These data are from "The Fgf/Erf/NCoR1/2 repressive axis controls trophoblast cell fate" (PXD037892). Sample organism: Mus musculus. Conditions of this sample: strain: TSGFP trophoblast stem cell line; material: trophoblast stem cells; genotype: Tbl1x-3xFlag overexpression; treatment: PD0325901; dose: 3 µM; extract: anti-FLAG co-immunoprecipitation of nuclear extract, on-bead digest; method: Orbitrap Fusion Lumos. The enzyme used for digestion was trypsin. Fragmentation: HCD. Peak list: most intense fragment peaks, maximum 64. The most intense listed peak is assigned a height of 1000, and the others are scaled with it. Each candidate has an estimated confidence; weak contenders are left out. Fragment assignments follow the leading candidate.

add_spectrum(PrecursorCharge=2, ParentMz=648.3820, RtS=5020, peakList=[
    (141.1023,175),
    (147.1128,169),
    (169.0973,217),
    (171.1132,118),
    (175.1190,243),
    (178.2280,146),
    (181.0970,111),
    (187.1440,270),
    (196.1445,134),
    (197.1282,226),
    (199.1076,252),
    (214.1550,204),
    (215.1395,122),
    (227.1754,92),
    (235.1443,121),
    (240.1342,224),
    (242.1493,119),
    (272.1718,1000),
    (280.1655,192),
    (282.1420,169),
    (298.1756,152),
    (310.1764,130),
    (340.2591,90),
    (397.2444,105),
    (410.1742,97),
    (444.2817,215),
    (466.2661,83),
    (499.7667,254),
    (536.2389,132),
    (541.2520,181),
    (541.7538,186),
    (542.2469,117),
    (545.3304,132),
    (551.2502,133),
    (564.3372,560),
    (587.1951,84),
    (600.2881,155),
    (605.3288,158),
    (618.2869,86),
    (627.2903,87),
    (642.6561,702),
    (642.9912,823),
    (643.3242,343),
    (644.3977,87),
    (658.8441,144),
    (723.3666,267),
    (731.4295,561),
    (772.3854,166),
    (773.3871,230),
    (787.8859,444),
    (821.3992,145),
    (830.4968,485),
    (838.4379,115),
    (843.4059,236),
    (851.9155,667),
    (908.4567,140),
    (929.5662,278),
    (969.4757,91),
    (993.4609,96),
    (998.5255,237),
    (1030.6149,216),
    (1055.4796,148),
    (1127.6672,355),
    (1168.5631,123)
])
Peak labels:
m/z 147.1128: y1 +K
m/z 444.2817: y4 +PTV
m/z 545.3304: y5 +T
m/z 644.3977: y6 +V
m/z 731.4295: y7 +S
m/z 830.4968: y8 +V
m/z 929.5662: y9 +V
m/z 1030.6149: y10 +T
m/z 1127.6672: y11 +P
m/z 564.3372: y11 2+
m/z 169.0973: b2 +PA
m/z 466.2661: b5 +PTV
m/z 141.1023: a2
m/z 280.1655: PTV-H2O internal
m/z 298.1756: PTV internal
m/z 397.2444: PTVV internal
Putative peptide: PAPTVVSVTPTVK, probability 99%
Modifications: none; Elemental formula: C59H102N14O18; Calculated mass: 1294.7497 Da; Error: -0.2 ppm; Bonds covered: 9 of 12; Source protein: Integrator complex subunit 12 (Ints12, Q9D168); Protein positions: 229-241; Organism: Mus musculus; Residues the ladder does not order: P1-A2, P10-V12